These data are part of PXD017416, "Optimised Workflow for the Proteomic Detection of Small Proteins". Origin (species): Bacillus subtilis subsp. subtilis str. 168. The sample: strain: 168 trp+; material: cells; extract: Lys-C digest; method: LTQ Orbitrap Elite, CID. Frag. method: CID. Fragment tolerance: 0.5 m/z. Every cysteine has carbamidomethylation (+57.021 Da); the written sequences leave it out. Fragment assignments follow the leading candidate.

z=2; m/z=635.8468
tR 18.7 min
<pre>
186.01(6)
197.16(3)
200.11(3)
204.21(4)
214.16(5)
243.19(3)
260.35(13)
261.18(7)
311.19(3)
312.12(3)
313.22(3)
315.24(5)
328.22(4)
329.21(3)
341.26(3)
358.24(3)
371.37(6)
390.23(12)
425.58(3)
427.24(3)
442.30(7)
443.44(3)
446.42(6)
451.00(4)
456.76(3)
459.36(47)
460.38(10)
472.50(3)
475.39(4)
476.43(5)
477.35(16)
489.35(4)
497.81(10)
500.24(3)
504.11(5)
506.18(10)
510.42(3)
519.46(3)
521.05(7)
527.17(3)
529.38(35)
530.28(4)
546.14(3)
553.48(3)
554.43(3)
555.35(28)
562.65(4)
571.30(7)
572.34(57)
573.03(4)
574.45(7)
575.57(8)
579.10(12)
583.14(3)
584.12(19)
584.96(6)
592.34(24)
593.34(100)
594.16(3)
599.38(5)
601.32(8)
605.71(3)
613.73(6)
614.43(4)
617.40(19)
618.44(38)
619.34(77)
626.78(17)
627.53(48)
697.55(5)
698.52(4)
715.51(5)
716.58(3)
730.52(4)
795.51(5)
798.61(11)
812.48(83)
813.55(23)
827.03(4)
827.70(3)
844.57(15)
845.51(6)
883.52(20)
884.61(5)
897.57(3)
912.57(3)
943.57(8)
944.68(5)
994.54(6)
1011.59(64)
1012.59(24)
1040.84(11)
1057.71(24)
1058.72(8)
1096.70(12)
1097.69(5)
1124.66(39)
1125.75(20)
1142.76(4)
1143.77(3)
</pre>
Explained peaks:
260.35 → y2+
459.36 → y4+
574.45 → y5+
730.52 → y6+
844.57 → y7+
943.57 → y8+
1057.71 → y9+
529.38 → y9++
579.10 → y10++
214.16 → b2+
328.22 → b3+
427.24 → b4+
697.55 → b6+
812.48 → b7+
883.52 → b8+
1011.59 → b9+
1124.66 → b10+
371.37 → y3-NH3+
197.16 → b2-NH3+
311.19 → b3-NH3+
795.51 → b7-NH3+
994.54 → b9-NH3+
1096.70 → a10+
626.78 → precursor-H2O++
460.38 → y4+ iso1
813.55 → b7+ iso1
845.51 → y7+ iso1
884.61 → b8+ iso1
944.68 → y8+ iso1
1012.59 → b9+ iso1
1058.72 → y9+ iso1
1125.75 → b10+ iso1
Match: NVNVNRDAQIK
ID confidence: very high, 99%
Also possible: none in contention
Formula: C52H91N19O18
Explained intensity: 44%
Species: Bacillus subtilis
Observed mass: 1269.679 Da